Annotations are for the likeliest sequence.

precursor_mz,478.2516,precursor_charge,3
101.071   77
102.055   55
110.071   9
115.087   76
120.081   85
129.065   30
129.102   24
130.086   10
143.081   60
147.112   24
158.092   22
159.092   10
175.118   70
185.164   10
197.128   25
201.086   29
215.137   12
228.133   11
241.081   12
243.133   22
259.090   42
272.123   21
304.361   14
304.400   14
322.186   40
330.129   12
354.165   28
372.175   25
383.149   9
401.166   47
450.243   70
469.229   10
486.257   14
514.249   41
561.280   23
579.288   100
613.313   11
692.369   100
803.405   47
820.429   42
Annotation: 175.118 is y1, 322.186 is y2, 450.243 is y3, 579.288 is y4, 692.369 is y5, 820.429 is y6, 143.081 is b2, 272.123 is b3, 401.166 is b4, 514.249 is b5, 613.313 is b6, 158.092 is y1-NH3, 561.280 is y4-H2O, 803.405 is y6-NH3, 115.087 is a2, 486.257 is a5, 201.086 is AE internal, 215.137 is EL-CO internal, 228.133 is VQ internal, 241.081 is EE-H2O internal, 243.133 is EL internal, 259.090 is EE internal, 330.129 is AEE internal, 354.165 is EEL-H2O internal, 372.175 is EEL internal, 101.071 is immonium Q, 102.055 is immonium E, 120.081 is immonium F
Best match: AAEELVQLEQFR
Confidence in the match: confident
Formula: C63H101N17O21
Theoretical neutral mass: 1431.7358 Da
Precursor error: -2.0 ppm
Explained intensity: 86%
Bond coverage: 10 of 11
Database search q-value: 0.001
Measured neutral mass: 1431.733 Da
Stretches of unproven order: none

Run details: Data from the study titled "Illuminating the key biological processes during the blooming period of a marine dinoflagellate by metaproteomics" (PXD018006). Material from Prorocentrum donghaiense was analysed. Digest: trypsin. The spectra come from Q Exactive HF, and fragmentation was by HCD.